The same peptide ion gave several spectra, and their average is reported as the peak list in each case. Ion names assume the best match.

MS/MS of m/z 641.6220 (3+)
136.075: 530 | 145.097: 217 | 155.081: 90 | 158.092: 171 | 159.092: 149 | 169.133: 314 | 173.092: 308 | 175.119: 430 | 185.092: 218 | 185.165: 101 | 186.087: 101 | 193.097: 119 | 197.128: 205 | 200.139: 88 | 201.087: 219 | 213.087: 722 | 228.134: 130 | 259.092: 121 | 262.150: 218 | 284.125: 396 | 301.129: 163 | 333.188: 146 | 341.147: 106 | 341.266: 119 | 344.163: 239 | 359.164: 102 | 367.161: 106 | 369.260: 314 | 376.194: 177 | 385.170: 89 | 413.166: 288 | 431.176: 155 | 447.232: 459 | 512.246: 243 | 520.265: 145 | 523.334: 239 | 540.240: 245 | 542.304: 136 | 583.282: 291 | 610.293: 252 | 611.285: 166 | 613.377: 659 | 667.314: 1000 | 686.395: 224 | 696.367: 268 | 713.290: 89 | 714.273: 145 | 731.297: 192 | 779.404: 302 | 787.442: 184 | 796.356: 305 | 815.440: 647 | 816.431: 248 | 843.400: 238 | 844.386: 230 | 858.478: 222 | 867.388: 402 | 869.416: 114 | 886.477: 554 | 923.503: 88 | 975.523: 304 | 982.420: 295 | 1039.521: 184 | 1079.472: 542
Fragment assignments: Imm-Y (136.08); a2+ (145.10); b2-H2O+ (155.08); y1-NH3+ (158.09); Imm-W (159.09); b2+ (173.09); y1+ (175.12); PD-CO internal (185.09); AN internal (186.09); NI-CO internal (200.14); AE internal (201.09); PD internal (213.09); NI internal (228.13); EE internal (259.09); y2+ (262.15); b3-H2O+ (284.13); WN internal (301.13); y3-NH3+ (359.16); y3+ (376.19); b4-H2O+ (413.17); b4+ (431.18); y4+ (447.23); y10++ (540.24); y5+ (610.29); y6+ (667.31); b6-H2O+ (713.29); b6-NH3+ (714.27); b6+ (731.30); y7+ (796.36); b7+ (844.39); y8+ (867.39); y9+ (982.42); y10+ (1079.47)
Putative peptide: TAEEWNIPDAEGYANSR, probability 99%
Modified residues: none
Formula: C82H119N23O31
Calculated mass: 1921.8442 Da
Cleavages seen: 13 of 16
Protein's organism: Escherichia coli

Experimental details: The sample was taken from Escherichia coli. MS2 fragmentation method: HCD.